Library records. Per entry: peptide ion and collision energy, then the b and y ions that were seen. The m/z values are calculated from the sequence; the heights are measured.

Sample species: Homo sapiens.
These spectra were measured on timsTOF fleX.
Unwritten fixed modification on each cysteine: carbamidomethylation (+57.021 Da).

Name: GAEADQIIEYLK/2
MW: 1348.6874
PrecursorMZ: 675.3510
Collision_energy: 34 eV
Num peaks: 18
258.108 62 b3
260.197 36 y2
329.146 48 b4
423.260 47 y3
444.173 16 b5
552.303 52 y4
572.231 29 b6
665.387 36 y5
685.315 25 b7
778.471 100 y6
798.399 32 b8
906.529 5 y7
927.442 22 b9
1021.556 28 y8
1090.505 5 b10
1092.594 26 y9
1203.589 32 b11
1221.636 5 y10

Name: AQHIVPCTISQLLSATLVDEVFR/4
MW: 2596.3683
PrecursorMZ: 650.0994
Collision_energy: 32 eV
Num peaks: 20
322.187 100 y2
337.162 93 b3
421.256 58 y3
450.246 91 b4
454.226 82 b8^2+
549.314 75 b5
550.298 59 y4
646.367 48 b6
665.325 79 y5
674.856 95 b12^2+
764.394 67 y6
806.398 50 b7
877.478 67 y7
907.445 64 b8
978.525 47 y8
1049.563 57 y9
1136.595 45 y10
1138.601 24 b21^2+
1249.679 44 y11
1362.763 70 y12

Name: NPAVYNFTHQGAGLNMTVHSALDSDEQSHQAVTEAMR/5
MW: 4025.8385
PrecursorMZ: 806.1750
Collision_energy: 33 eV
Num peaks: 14
283.140 44 b3
382.208 61 b4
545.272 37 b5
586.778 76 b10^2+
650.807 56 b12^2+
777.392 28 y7
806.383 76 b7
852.368 53 y15^2+
944.429 40 y17^2+
987.945 44 y18^2+
1042.510 7 y9
1056.474 42 y19^2+
1106.008 100 y20^2+
1222.052 49 y22^2+

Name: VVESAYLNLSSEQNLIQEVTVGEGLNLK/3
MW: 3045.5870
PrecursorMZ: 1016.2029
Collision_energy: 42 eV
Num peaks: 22
328.187 37 b3
374.240 45 y3
415.219 60 b4
415.243 36 y8^2+
486.256 45 b5
544.345 89 y5
649.319 66 b6
673.388 36 y6
700.393 81 y13^2+
730.409 60 y7
762.403 100 b7
813.957 68 y15^2+
829.478 36 y8
876.446 60 b8
930.525 34 y9
989.530 45 b9
1029.594 34 y10
1076.562 29 b10
1158.636 20 y11
1286.695 67 y12
1292.637 31 b12
1399.779 27 y13

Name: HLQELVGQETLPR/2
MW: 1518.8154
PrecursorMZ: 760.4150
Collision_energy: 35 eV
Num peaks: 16
251.150 23 b2
272.172 93 y2
379.209 100 b3
385.256 27 y3
508.251 65 b4
621.336 36 b5
720.404 59 b6
743.405 59 y6
800.426 50 y7
899.495 28 y8
905.484 34 b8
1012.579 25 y9
1034.526 37 b9
1141.621 57 y10
1269.680 46 y11
1382.764 31 y12

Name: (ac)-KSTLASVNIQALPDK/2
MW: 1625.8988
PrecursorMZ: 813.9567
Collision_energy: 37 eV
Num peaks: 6
258.145 63 b2
359.193 100 y3
472.277 23 y4
1155.637 93 y11
1268.721 34 y12
1369.769 32 y13

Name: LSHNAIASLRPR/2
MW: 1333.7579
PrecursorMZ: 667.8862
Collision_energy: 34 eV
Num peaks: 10
452.225 100 b4
523.262 81 b5
636.346 13 b6
699.426 27 y6
707.383 35 b7
794.416 72 b8
812.510 98 y7
883.547 29 y8
997.590 67 y9
1063.601 60 b10

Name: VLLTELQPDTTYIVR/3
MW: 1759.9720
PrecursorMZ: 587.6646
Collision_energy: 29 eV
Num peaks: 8
326.244 33 b3
482.759 74 y8^2+
550.335 57 y4
556.334 34 b5
651.382 100 y5
669.418 39 b6
752.430 54 y6
964.510 10 y8

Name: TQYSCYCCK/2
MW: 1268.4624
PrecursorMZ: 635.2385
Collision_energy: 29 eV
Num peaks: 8
393.177 32 b3
467.174 16 y3
630.237 39 y4
790.268 28 y5
803.303 19 b6
877.300 28 y6
963.333 20 b7
1040.363 100 y7

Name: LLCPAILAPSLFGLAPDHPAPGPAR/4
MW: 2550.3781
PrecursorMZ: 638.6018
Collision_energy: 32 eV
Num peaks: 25
484.259 40 b4
497.283 52 y5
507.759 44 y10^2+
555.296 35 b5
568.320 36 y6
599.820 42 y12^2+
628.331 77 y13^2+
665.373 37 y7
668.380 65 b6
701.865 100 y14^2+
758.407 49 y15^2+
781.464 47 b7
801.923 55 y16^2+
802.432 36 y8
850.449 80 y17^2+
852.501 74 b8
885.968 45 y18^2+
917.459 17 y9
942.510 40 y19^2+
999.052 33 y20^2+
1014.512 32 y10
1036.586 6 b10
1085.549 52 y11
1149.670 27 b11
1255.654 6 y13

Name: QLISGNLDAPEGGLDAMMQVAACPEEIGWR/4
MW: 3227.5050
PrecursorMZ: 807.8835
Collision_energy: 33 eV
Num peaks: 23
355.234 24 b3
361.198 22 y2
418.220 33 y3
443.725 18 y7^2+
499.287 15 b5
523.740 35 y8^2+
531.304 25 y4
559.258 32 y9^2+
594.777 28 y10^2+
613.330 19 b6
644.311 35 y11^2+
708.340 50 y12^2+
841.441 21 b8
886.442 100 y7
912.479 48 b9
1045.976 10 y19^2+
1046.472 14 y8
1117.510 15 y9
1138.574 31 b11
1159.024 33 y21^2+
1188.547 4 y10
1252.617 9 b13
1551.765 13 b16

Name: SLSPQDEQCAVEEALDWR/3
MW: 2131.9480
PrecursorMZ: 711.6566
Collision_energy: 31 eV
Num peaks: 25
288.155 24 b3
361.198 100 y2
459.719 33 y7^2+
476.225 38 y3
509.254 47 y8^2+
513.267 23 b5
589.309 48 y4
624.788 20 y10^2+
628.294 20 b6
660.346 42 y5
688.817 17 y11^2+
753.338 64 y12^2+
757.336 9 b7
789.389 4 y6
885.395 14 b8
918.432 41 y7
923.407 25 y15^2+
966.923 25 y16^2+
1017.500 20 y8
1045.426 19 b9
1088.537 19 y9
1116.463 15 b10
1215.531 16 b11
1248.568 11 y10
1344.574 11 b12